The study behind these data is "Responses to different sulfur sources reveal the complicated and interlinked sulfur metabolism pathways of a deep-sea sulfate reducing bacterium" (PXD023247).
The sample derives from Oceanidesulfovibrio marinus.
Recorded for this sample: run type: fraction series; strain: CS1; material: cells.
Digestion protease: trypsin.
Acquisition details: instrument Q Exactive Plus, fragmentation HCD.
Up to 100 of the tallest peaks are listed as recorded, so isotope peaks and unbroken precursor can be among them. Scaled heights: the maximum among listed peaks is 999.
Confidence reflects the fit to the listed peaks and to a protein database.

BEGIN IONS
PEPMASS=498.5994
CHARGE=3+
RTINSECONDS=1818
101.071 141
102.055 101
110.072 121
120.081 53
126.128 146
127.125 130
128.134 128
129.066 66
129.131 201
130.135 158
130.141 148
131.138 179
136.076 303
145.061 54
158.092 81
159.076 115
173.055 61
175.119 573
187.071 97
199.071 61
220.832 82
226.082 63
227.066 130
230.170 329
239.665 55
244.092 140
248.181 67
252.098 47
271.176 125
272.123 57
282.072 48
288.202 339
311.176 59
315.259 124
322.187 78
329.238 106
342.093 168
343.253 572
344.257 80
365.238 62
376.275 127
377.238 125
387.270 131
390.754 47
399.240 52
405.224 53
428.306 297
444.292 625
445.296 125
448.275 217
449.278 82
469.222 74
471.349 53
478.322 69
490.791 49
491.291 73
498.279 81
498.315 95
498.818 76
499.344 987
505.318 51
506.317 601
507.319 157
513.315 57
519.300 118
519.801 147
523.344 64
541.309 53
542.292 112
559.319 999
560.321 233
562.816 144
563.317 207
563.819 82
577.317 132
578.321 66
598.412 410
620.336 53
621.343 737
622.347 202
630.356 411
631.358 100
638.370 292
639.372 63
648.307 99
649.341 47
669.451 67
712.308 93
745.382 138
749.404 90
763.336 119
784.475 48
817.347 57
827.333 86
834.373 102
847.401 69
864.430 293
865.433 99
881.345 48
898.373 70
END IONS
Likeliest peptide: (tmt)-LYDQDAN(deam)GVLR
Chance of being right: 99%
Intensity explained: 59%
Bond coverage: 10 of 10
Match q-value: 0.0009
Source protein: Outer membrane homotrimeric porin (DQK91_00960, A0A6P1ZL49)
Residues: 172-182
Protein's organism: Oceanidesulfovibrio marinus
Observed mass: 1492.776 Da
Stretches of unproven order: none
Labelled peaks: y1 175.119 | y2 288.202 | y3 387.270 | y4 444.292 | y5 559.319 | y6 630.356 | y7 745.382 | b1 343.253 | b2 506.317 | b3 621.343 | b4 749.404 | b5 864.430 | y1-17 158.092 | y2-17 271.176 | y5-17 542.292 | b5-17 847.401 | a1 315.259 | a2 478.322 | int N(deam)G-28 145.061 | int DA-28 159.076 | int N(deam)G 173.055 | int DA 187.071 | int DQ 244.092 | int N(deam)GV 272.123 | Imm-Q 101.071 | Imm-Y 136.076 | intact tag 230.170 | reporter ion 126.128 | reporter ion 127.125 | reporter ion 128.134 | reporter ion 129.131 | reporter ion 130.135 | reporter ion 130.141 | reporter ion 131.138 | b1 13C 344.257 | y4 13C 445.296 | b2 13C 507.319 | y5 13C 560.321 | b3 13C 622.347 | y6 13C 631.358 | b5 13C 865.433